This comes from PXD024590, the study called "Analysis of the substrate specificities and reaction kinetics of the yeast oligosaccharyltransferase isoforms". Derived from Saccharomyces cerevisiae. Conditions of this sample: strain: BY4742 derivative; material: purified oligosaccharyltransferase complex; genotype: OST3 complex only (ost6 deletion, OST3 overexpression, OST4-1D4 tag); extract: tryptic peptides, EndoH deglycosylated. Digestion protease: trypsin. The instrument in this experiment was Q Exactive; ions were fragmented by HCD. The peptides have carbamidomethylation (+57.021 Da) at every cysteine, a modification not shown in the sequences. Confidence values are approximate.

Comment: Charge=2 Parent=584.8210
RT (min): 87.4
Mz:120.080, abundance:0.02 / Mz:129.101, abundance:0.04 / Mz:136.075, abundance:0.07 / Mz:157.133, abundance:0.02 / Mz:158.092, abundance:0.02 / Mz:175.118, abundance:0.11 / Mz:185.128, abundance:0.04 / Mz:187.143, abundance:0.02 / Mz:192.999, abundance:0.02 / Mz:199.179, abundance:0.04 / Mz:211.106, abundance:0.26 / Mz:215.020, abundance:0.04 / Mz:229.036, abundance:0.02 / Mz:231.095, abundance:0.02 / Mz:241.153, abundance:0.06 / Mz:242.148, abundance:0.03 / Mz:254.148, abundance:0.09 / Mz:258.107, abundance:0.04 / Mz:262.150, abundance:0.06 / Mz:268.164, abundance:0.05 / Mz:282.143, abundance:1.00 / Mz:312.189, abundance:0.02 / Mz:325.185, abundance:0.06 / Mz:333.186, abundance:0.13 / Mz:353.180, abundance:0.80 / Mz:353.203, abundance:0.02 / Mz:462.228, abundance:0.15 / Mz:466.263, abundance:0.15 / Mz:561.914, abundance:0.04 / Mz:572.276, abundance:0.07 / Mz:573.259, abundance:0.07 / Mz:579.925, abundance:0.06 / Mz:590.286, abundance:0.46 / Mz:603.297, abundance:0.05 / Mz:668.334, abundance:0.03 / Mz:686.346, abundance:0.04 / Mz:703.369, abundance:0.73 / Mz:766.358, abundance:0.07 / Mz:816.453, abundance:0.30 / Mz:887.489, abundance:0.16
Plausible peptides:
1) LD[Dehydrated]AALLQEASR	85%
Modified residues: dehydration on D2
Calculated mass: 1167.6248 Da
Precursor mass error: +2.3 ppm
Backbone bonds with an ion: 9 of 10
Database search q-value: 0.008
Taxon: Saccharomyces cerevisiae
Residues whose order the peaks leave open: L1-D2
Fragment annotation:
mz,ion
157.133,internal-AL-28
158.092,y1-17
175.118,y1
185.128,internal-AL
211.106,b2
242.148,internal-LQ
254.148,a3
258.107,internal-QE
262.150,y2
282.143,b3
325.185,a4
333.186,y3
353.180,b4
462.228,y4
466.263,b5
572.276,y5-18
573.259,y5-17
590.286,y5
686.346,y6-17
703.369,y6
816.453,y7
887.489,y8